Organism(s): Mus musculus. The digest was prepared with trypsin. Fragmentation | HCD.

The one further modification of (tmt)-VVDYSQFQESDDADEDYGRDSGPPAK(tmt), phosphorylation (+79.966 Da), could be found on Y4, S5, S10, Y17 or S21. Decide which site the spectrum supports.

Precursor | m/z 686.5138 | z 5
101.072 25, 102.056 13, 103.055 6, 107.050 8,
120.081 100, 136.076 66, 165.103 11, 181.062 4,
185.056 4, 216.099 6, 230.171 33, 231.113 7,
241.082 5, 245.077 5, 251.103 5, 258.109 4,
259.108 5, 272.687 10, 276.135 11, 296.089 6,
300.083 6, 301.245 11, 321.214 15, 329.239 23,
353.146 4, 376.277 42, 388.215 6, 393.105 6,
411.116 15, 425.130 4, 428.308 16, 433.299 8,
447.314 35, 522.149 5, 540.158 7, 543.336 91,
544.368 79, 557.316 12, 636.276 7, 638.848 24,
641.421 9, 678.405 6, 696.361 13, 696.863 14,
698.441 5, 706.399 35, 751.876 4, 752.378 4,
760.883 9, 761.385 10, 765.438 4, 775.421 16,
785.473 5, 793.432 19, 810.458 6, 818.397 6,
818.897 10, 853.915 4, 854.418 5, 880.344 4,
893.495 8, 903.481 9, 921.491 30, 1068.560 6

The modification resides on S10; written in full, (tmt)-VVDYSQFQES(ph)DDADEDYGRDSGPPAK(tmt). On the basis of b5 at 793.432, b6 at 921.491 and b7 at 1068.560, the site that fits is S10, not S5. A fit to b4 at 706.399, b5 at 793.432 and b6 at 921.491 is obtained with S10 and not with Y4. S10 accounts for y10²⁺ at 638.848, y11²⁺ at 696.361 and y12²⁺ at 760.883, which Y17 cannot do.

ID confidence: 0.99
Fragment annotation: imm(F) = 120.08, b3 = 543.34, y3 = 544.37, imm(Y) = 136.08, y1 = 376.28, b4 = 706.40, y2 = 447.31, intact tag = 230.17, b6 = 921.49, imm(Q) = 101.07, y10²⁺ = 638.85, b1 = 329.24, b5 = 793.43, b5-H2O = 775.42, b2 = 428.31, y4²⁺ = 321.21, y11²⁺+i = 696.86, y11²⁺ = 696.36, imm(E) = 102.06, y9²⁺ = 557.32, QF internal = 276.14, a1 = 301.25, y13²⁺+i = 818.90, y3²⁺ = 272.69, y12²⁺+i = 761.39, b6-H2O = 903.48, y4 = 641.42, y12²⁺ = 760.88, a6 = 893.50, SQ internal = 216.10, y13²⁺ = 818.40, a4 = 678.41, b7 = 1068.56, DE internal = 245.08, YS internal = 251.10, y6 = 785.47, y5 = 698.44, y14²⁺+i = 854.42, y12-H2O²⁺+i = 752.38, a5 = 765.44, y14²⁺ = 853.92, y12-H2O²⁺ = 751.88, QE internal = 258.11